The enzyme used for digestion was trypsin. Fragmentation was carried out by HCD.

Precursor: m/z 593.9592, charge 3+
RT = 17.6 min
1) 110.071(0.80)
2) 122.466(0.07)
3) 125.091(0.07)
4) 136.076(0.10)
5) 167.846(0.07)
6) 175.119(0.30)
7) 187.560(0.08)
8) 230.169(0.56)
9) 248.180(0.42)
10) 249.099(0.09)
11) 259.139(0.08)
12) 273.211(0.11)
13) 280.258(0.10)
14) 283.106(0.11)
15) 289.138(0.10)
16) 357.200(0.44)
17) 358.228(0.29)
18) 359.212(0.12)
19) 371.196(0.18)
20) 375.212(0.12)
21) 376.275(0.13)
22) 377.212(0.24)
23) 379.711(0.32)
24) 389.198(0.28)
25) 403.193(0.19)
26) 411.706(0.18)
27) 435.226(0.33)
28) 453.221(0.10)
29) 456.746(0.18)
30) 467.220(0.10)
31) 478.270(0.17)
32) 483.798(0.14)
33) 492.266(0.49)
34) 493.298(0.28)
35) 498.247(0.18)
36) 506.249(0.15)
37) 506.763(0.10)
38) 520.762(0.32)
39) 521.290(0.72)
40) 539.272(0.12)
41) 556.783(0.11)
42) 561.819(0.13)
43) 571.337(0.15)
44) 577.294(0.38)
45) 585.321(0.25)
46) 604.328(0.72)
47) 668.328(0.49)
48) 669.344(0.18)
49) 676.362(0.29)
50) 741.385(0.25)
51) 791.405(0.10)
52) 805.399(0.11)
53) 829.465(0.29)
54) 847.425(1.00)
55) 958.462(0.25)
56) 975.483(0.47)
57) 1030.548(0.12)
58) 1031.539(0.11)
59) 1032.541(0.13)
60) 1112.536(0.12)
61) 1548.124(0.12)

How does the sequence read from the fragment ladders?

The precursor sits at m/z 593.9592 with charge 3+, so the neutral mass is 1778.856 Da.

y series, C-terminal end first, starting from the mass of water plus a proton (19.018):
y1 175.119: +156.101 = R
y3 377.212: +202.093 = maybe A + M, or T + T; order not shown
y4 506.249: +129.037 = E
y5 577.294: +71.045 = A
y6 676.362: +99.068 = V
y8 847.425: +171.063 = maybe G + N; order not shown
y9 975.483: +128.058 = Q
y10 1112.536: +137.053 = H
Gap between the last y ion and the whole peptide (MH+): 667.33 = residues not identified by this step

Here is the b series, read from the N-terminus and starting from a proton (1.007):
b1 358.228: +357.221 = Q with the terminal +229.16
b2 521.290: +163.062 = Y
b3 668.328: +147.038 = M(+15.99)
b4 805.399: +137.071 = H

Sequence with mass gaps: (tmt)-QYM(ox)HQ[171.063 Da]VAE[202.093 Da]R.

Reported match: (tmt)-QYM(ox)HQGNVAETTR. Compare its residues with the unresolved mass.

Gap 171.063 -> GN (171.064)
Gap 202.093 -> TT (202.095)
Calculated mass 1778.857 Da; observed 1778.856 Da.

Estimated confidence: 99%
Peaks accounted for: immonium H (110.071); immonium Y (136.076); y1 (175.119); whole tag (230.169); y2-NH3 (259.139); b1 (358.228); y3 (377.212); b4²⁺ (403.193); b5²⁺ (467.220); a2 (493.298); y4 (506.249); b2 (521.290); y10²⁺ (556.783); y5 (577.294); b3-CH4SO (604.328); b3 (668.328); y6 (676.362); b4-CH4SO (741.385); b4 (805.399); y8 (847.425); y9-NH3 (958.462); y9 (975.483); y10 (1112.536)